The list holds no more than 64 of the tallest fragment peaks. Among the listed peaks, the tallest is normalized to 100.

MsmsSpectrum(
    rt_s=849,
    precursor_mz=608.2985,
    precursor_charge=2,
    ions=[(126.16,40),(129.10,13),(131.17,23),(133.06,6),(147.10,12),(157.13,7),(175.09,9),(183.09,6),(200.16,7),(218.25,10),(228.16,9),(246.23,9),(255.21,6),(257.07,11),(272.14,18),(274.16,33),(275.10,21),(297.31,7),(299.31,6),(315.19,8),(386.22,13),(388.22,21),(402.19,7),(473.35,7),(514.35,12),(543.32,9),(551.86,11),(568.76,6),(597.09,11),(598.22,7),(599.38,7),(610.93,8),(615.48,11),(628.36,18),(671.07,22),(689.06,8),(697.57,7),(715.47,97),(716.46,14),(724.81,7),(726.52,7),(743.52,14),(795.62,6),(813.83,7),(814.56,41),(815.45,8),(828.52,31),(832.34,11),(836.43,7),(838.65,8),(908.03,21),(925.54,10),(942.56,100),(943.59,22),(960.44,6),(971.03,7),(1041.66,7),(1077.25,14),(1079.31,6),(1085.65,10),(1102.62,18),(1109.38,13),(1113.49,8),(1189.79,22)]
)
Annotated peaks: 157.13: y1-H2O | 175.09: y1 | 246.23: a2 | 255.21: y2-NH3 | 272.14: y2 | 274.16: b2 | 386.22: y3 | 388.22: b3 | 473.35: a4 | 514.35: y4 | 551.86: y9++ | 628.36: y5 | 715.47: y6 | 716.46: y6 M+1 | 828.52: y7 | 925.54: y8-NH3 | 942.56: y8 | 943.59: y8 M+1 | 1041.66: b9 | 1102.62: y9
Top hit: IC(+57.02)NISNQNPR 0.99
Modifications: carbamidomethylation on C2
Theoretical neutral mass: 1214.5826 Da
Intensity explained: 48%
Observed mass: 1214.582 Da
Stretches of unproven order: none

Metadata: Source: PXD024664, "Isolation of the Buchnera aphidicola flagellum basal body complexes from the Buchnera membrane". In terms of species, the sample is from Buchnera aphidicola str. APS (Acyrthosiphon pisum). Tests a procedure to isolate flagellum basal body complexes from the membrane of the aphid endosymbiont Buchnera aphidicola. Samples were taken at five successive purification steps (lysate, pH 10, first spin, third spin, final pellet) and analysed by proteomics to follow the enrichment of flagellum-related proteins. Sample details: strain: APS (symbiont of Acyrthosiphon pisum); material: Buchnera cells isolated from pea aphids; host: Acyrthosiphon pisum line LSR1, 4th instar. The digesting enzyme was trypsin. The mass spectrometer was Orbitrap Fusion. The fragment scans are low resolution (about ±0.5 m/z).